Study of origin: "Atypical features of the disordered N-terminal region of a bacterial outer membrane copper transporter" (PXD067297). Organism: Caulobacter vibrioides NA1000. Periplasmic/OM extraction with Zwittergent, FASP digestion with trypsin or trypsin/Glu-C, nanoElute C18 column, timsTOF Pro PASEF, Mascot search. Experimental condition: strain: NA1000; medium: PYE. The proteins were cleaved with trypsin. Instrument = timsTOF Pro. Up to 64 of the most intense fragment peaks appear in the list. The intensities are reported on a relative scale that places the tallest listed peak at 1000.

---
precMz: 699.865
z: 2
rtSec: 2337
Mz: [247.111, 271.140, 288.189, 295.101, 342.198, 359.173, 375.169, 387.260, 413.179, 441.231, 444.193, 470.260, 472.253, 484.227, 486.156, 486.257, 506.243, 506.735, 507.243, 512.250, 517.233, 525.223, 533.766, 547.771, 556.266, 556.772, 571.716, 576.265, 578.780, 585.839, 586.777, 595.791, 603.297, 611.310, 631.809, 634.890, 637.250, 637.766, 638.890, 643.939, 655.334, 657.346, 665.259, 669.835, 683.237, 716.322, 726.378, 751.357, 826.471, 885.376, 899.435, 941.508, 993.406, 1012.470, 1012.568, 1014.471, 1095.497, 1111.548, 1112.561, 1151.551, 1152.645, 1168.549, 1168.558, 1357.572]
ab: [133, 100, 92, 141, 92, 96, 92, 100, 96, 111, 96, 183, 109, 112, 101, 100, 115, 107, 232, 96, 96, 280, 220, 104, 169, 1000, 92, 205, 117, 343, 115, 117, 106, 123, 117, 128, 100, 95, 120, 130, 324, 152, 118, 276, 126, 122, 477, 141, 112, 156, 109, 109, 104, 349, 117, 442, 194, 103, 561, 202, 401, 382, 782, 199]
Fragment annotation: 288.189: y3 +GVL; 387.260: y4 +V; 470.260: b4; 655.334: b6 +GQ; 726.378: b7 +A; 1012.470: b10 +GDN; 1168.558: b12 +VG; 271.140: int. NVG
Leading candidate: LLDQGQAGDNVGVL [99%]
Formula: C59H99N17O22
Calculated mass: 1397.7151 Da
Backbone bonds with an ion: 6 of 13
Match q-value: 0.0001
Neutral mass: 1397.715 Da
Termini: one end was not made by the enzyme